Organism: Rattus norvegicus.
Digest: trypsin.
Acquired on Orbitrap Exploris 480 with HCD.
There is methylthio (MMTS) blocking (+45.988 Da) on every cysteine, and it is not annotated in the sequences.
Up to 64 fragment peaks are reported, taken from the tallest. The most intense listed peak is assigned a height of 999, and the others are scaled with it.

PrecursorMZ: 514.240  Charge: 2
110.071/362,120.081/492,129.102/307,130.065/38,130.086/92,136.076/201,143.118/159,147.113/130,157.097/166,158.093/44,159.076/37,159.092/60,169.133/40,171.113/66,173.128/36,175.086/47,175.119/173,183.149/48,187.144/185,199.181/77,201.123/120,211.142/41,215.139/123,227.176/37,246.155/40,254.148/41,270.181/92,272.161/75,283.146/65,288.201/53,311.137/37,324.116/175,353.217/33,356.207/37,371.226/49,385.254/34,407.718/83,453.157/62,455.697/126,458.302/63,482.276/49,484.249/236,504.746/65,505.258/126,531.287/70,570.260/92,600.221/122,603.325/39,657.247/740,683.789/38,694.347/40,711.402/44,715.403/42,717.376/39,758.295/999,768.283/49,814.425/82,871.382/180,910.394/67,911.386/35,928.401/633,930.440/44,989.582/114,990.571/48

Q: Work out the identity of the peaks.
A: 175.119: y1 +R, 324.116: y2 +C, 453.157: y3 +E, 600.221: y4 +F, 657.247: y5 +G, 758.295: y6 +T, 871.382: y7 +L, 928.401: y8 +G, 157.097: b2 +VG, 270.181: b3 +L, 371.226: b4 +T, 158.093: y1-NH3, 910.394: y8-H2O, 455.697: y8-H2O 2+, 353.217: b4-H2O, 129.102: a2, 143.118: int(GL-CO), 159.076: int(TG), 171.113: int(GL), 187.144: int(LT-CO), 215.139: int(LT), 254.148: int(GLT-H2O), 272.161: int(GLT), 120.081: imm(F)

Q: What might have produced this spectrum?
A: VGLTGFECR - 0.99